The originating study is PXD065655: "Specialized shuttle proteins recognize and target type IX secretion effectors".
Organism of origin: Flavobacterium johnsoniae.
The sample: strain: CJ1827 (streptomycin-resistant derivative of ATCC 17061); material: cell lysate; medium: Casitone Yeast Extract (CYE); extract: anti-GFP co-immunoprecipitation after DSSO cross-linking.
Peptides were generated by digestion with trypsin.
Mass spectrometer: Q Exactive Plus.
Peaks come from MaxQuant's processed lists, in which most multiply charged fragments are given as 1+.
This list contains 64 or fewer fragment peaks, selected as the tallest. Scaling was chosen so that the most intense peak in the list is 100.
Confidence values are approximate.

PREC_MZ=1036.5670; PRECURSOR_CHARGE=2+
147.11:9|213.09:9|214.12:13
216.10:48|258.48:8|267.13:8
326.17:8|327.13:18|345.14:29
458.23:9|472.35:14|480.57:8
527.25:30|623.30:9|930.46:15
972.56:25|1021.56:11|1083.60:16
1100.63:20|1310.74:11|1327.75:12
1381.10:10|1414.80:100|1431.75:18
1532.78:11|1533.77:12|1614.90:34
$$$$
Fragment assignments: 147.11 y_1 +K, 472.35 y_4 +LLV, 972.56 y_9, 1100.63 y_10 +Q, 1327.75 y_12 +NL, 1414.80 y_13 +S, 1614.90 y_15 +SI, 216.10 b_2 +NT, 345.14 b_3 +E, 458.23 b_4 +L, 1083.60 y_10-17, 1310.74 y_12-17, 327.13 b_3-18, 527.25 b_5-18
Best candidate: NTELSISNLQSADQVLLVK
Probability correct: 0.99
Theoretical neutral mass: 2071.1161 Da; Explained intensity: 73%; Precursor neutral mass: 2071.119 Da; Stretches of unproven order: N1-T2, S5-I6, N8-L9, S11-V15, L16-V18